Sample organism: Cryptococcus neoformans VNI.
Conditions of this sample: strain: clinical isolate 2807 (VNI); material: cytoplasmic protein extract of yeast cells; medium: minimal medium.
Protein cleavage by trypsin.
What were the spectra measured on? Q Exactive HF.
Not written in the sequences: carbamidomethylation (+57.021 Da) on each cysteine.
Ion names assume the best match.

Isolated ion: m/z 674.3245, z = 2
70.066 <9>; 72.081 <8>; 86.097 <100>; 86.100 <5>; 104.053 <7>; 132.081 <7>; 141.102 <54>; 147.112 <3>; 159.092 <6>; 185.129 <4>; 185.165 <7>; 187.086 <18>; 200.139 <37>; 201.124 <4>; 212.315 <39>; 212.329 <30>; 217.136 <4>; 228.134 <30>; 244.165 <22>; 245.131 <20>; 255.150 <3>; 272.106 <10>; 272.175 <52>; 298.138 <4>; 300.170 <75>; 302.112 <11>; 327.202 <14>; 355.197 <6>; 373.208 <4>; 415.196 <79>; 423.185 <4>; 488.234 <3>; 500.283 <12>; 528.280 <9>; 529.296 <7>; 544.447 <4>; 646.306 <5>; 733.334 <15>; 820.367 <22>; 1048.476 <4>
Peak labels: 86.097: imm. L/I, 415.196: b3, 300.170: b2, 272.175: a2, 820.367: y8, 244.165: y2, 733.334: y7, 500.283: a4, 302.112: int WD, 70.066: imm. P, 528.280: b4, 159.092: imm. W, 355.197: y3-H2O, 646.306: y6, 1048.476: y10, 373.208: y3, 201.124: int IS, 488.234: y4, 147.112: y1
Putative peptide: LWDISSSADEPK
Conf.: 99%
Close rivals: -
Mods: none | Theoretical neutral mass: 1346.6354 Da | Precursor mass error: -0.7 ppm | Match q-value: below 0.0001 | Organism: Cryptococcus neoformans | Observed mass: 1346.634 Da | Stretches of unproven order: L1-W2, S7-A8